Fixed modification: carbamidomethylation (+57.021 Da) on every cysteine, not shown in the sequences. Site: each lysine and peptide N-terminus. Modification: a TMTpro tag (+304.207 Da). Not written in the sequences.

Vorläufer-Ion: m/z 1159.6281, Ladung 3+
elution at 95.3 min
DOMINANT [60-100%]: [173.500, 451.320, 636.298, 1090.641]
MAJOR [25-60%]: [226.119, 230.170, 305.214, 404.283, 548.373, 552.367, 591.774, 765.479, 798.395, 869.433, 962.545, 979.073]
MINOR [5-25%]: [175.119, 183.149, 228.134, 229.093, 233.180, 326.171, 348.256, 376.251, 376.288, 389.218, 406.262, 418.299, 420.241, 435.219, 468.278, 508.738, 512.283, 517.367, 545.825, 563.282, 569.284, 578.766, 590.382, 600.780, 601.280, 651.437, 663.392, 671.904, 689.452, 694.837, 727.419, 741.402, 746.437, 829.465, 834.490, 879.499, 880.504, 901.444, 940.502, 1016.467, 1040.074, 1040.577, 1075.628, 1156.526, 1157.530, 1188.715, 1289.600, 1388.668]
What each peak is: 451.320 y1 +K, 552.367 y2 +T, 651.437 y3 +V, 765.479 y5 +GG, 880.504 y6 +D, 1090.641 y8 +PI, 545.825 y8 2+, 468.278 b1 +Y, 798.395 b4 +NTD, 869.433 b5 +A, 1016.467 b6 +M[+15.9949], 1289.600 b9 +TTA, 1388.668 b10 +V, 326.171 internal PID, 389.218 internal QFL, 305.214 whole tag
Sequence: YNTDAM[+15.9949]TTAVALNNVQFLVPIDGGVTK (very likely, 90%)
Modifications: oxidation on M6 | Chemical formula: C142[13C]14H252N34[15N]4O48S | Calculated mass: 3475.8518 Da | Precursor error: +3.1 ppm | Explained intensity: 34% | Bond coverage: 12 of 26 | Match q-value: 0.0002 | Neutral mass: 3475.862 Da

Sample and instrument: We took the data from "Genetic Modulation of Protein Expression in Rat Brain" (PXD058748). Sample source (organism): Rattus norvegicus. Recorded for this sample: material: whole brain. The enzyme used for digestion was trypsin. For these measurements the instrument was Orbitrap Fusion and fragmentation was done by HCD.